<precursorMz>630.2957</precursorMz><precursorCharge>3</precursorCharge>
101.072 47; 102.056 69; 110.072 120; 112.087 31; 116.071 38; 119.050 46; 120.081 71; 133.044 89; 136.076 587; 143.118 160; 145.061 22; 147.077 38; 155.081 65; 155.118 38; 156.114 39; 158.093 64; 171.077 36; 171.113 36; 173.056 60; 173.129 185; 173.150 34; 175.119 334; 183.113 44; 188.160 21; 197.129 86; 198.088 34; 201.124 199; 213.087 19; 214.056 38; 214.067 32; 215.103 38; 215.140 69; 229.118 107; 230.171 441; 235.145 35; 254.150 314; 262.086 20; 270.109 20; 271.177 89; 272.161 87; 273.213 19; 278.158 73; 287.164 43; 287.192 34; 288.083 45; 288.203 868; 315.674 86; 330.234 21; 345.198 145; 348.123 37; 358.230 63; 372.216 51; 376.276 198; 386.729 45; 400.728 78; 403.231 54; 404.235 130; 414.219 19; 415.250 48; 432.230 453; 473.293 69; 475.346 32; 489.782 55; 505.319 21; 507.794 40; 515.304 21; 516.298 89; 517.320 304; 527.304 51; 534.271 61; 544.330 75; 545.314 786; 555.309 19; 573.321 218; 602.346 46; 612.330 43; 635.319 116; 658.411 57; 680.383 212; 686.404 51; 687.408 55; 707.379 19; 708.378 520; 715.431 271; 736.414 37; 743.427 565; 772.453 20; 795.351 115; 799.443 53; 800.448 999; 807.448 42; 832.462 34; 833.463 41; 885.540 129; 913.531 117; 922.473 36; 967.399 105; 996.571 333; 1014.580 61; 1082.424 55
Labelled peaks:
175.12	y1 +R
288.20	y2 +I
403.23	y3 +D
534.27	y4 +M
635.32	y5 +T
795.35	y6 +C[Carbamidomethyl]
967.40	y8 +GD
1082.42	y9 +D
345.20	b1 +[TMT6plex]-D
432.23	b2 +S
545.31	b3 +L
708.38	b4 +Y
807.45	b5 +V
922.47	b6 +D
158.09	y1-NH3
271.18	y2-NH3
414.22	b2-H2O
527.30	b3-H2O
404.24	a2
517.32	a3
680.38	a4
288.08	DGD internal
348.12	TMD internal
112.09	R-NH3 immonium
133.04	C(cam) immonium
136.08	Y immonium
230.17	cleaved tag
Proposed peptide: [TMT6plex]-DSLYVDGDC[Carbamidomethyl]TMDIR, 99%
Mods: a TMT 6/10/11-plex tag on the N-terminus and carbamidomethylation on C9 | Precursor mass error: +5.7 ppm | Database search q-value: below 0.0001 | Organism: Mus musculus | Precursor neutral mass: 1887.865 Da | Order not shown by the fragments: G7-D8

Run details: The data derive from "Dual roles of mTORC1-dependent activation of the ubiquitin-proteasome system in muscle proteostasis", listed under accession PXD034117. organism=Mus musculus. Recorded for this sample: material: skeletal muscle. Cleaved with trypsin. The instrument was Q Exactive HF.